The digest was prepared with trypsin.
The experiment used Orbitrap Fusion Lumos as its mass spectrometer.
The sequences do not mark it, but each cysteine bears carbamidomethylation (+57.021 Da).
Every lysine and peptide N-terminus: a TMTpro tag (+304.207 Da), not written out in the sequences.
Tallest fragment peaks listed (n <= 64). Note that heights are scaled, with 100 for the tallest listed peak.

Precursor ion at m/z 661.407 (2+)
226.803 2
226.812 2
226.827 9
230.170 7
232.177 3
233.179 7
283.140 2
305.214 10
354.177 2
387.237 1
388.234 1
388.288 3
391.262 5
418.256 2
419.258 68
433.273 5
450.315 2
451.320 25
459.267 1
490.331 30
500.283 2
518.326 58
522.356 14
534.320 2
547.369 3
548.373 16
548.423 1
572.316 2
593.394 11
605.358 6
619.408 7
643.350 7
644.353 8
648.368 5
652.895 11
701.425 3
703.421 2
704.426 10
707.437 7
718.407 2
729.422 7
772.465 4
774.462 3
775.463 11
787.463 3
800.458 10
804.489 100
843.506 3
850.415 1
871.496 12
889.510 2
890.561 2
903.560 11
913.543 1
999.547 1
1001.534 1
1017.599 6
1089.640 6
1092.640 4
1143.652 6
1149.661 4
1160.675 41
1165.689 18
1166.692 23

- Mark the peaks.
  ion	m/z
int(PNA)	283.140
whole tag	305.214
int(PNAA)	354.177
a1	391.262
b1	419.258
y1	451.320
a2	490.331
b2	518.326
y2	522.356
y3	593.394
parent-NH3^2	652.895
a4	701.425
y4	707.437
b4	729.422
a5	772.465
y5-NH3	787.463
b5	800.458
y5	804.489
a6	843.506
b6	871.496
y6	903.560

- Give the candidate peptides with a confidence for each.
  {"NVPNAAK": "high"}
Probably co-isolated: QTAVAPK, 2+, precursor 661.92. Ions: b2 534.320, y2 548.373, b3 605.358, y3 619.408, b4 704.426, b5 775.463, y6 890.561